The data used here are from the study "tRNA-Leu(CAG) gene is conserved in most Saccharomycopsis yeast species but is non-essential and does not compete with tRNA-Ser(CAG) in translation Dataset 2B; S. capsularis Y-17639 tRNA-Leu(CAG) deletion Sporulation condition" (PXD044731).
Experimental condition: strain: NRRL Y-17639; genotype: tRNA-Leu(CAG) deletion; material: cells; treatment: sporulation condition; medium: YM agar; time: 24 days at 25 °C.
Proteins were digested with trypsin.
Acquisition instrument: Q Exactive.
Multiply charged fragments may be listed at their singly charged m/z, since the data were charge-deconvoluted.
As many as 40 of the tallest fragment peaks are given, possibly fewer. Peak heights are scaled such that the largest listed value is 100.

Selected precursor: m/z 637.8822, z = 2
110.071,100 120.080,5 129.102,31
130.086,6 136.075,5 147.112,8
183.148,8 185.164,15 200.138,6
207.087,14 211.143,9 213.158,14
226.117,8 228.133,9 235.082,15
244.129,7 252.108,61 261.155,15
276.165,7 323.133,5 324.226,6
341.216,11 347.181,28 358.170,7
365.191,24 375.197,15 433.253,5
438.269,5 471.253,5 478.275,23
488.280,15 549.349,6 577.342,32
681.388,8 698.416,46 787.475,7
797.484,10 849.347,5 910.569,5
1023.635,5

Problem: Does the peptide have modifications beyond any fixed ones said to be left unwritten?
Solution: No, none.

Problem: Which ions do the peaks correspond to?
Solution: 147.112 (y1 +K), 261.155 (y2 +N), 375.197 (y3 +N), 488.280 (y4 +L), 698.416 (y6 +PI), 797.484 (y7 +V), 910.569 (y8 +L), 252.108 (b2 +HN), 365.191 (b3 +L), 478.275 (b4 +L), 577.342 (b5 +V), 787.475 (b7 +PI), 129.102 (y1-H2O), 130.086 (y1-NH3), 244.129 (y2-NH3), 358.170 (y3-NH3), 471.253 (y4-NH3), 681.388 (y6-NH3), 235.082 (b2-NH3), 347.181 (b3-H2O), 549.349 (a5), 183.148 (internal PI-CO), 185.164 (internal LV-CO), 200.138 (internal NL-CO), 211.143 (internal PI), 213.158 (internal LV), 228.133 (internal NL), 324.226 (internal PIL), 341.216 (internal NLL), 438.269 (internal PILN), 110.071 (imm. H)

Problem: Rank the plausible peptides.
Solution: HNLLVPILNNK [0.99]

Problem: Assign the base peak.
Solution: That peak, m/z 110.071, is imm. H: the immonium ion of histidine.

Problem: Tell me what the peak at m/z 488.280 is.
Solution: m/z 488.280, ion y4, the last 4 residues (LNNK), charge 1+.

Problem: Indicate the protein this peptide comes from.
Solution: Proteasome regulatory particle lid subunit (DASC09_059780, A0AAV5QVT5, Saccharomycopsis crataegensis), residues 36 to 46.